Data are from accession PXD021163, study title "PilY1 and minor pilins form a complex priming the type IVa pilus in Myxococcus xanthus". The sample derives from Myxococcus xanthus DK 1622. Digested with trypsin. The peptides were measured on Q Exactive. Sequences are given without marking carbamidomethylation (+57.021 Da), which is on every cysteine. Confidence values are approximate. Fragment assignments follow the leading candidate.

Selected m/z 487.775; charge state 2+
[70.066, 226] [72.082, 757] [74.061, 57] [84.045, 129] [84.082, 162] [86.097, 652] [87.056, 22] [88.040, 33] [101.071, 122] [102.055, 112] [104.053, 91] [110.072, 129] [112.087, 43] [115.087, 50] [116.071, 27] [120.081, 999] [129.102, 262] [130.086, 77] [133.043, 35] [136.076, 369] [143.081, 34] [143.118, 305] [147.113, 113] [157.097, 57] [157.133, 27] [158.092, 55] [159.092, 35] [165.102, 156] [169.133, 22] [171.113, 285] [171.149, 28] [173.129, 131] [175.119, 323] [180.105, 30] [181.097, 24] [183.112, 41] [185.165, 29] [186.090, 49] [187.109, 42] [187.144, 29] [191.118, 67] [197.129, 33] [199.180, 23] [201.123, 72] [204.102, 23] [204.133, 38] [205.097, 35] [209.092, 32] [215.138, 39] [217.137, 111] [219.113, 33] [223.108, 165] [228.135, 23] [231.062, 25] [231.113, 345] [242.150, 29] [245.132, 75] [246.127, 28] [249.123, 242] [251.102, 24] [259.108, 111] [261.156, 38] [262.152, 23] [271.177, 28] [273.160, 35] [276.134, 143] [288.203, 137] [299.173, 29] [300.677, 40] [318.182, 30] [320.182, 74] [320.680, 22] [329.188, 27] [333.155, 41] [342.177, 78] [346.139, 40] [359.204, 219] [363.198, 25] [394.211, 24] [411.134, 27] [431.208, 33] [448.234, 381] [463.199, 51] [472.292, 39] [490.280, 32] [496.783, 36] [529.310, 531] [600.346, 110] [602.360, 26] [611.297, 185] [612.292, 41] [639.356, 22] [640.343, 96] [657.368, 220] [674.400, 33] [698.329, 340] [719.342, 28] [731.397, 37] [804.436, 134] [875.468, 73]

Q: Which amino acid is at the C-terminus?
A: The residue is arginine (R).

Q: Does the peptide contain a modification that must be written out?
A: None.

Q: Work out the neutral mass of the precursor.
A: 973.535 Da, from (m/z − 1.00728) × 2.

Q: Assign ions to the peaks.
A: 70.066 P immonium | 72.082 V immonium | 84.045 Q-NH3 immonium | 86.097 L/I immonium | 101.071 Q immonium | 112.087 R-NH3 immonium | 120.081 F immonium | 143.118 a2 | 158.092 y1-NH3 | 171.113 b2 | 175.119 y1 | 191.118 int. AF-CO | 219.113 int. AF | 228.135 y4-NH3++ | 262.152 y2 | 276.134 int. FQ | 299.173 int. QGL | 318.182 b3 | 320.182 y6-H2O++ | 329.188 y6++ | 333.155 int. FQG | 342.177 y3-NH3 | 359.204 y3 | 394.211 y7-NH3++ | 472.292 y4 | 529.310 y5 | 639.356 y6-H2O | 640.343 y6-NH3 | 657.368 y6 | 804.436 y7 | 875.468 y8

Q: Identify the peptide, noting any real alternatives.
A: VAFQGLPSR
Reliability: near certain, 99%